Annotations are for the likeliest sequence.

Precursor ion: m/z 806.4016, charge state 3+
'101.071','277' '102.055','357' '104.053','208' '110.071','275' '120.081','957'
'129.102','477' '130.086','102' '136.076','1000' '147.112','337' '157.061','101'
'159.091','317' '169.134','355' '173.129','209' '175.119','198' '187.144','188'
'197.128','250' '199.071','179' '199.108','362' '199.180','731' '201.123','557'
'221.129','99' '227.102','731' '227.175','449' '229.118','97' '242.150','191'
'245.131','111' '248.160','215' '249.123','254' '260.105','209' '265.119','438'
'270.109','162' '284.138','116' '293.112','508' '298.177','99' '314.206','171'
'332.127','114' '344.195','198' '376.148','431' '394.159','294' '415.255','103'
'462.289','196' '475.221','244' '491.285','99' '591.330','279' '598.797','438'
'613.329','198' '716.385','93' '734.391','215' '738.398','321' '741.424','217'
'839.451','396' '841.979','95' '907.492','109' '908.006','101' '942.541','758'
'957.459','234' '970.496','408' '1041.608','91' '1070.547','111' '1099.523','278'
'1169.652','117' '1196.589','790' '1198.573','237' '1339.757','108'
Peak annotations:
  147.11 y(1) +K
  248.16 y(2) +T
  462.29 y(4) +TL
  591.33 y(5) +E
  738.40 y(6) +F
  839.45 y(7) +T
  970.50 y(8) +M
  1099.52 y(9) +E
  1196.59 y(10) +P
  598.80 y(10)(2+)
  227.18 b(2) +LL
  734.39 b(6)
  129.10 y(1)-H2O
  130.09 y(1)-NH3
  716.39 b(6)-H2O
  199.18 a(2)
  101.07 Q immonium
  102.06 E immonium
  104.05 M immonium
  120.08 F immonium
Peptide: LLTFMQLAESSPEMTFETLTK (prob. 0.99)
Chemical formula: C108H173N23O35S2; Theoretical neutral mass: 2416.1906 Da; Precursor error: -3.1 ppm; Share of listed intensity explained: 41%; Bond coverage: 11 of 20; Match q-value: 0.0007; Species: Drosophila melanogaster; Neutral mass: 2416.183 Da; Stretches of unproven order: T3-Q6, L7-S11, T18-L19

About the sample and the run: In terms of species, the sample is from Drosophila melanogaster. Proteins were digested with trypsin. Fragment spectra were generated by HCD and measured on Q Exactive.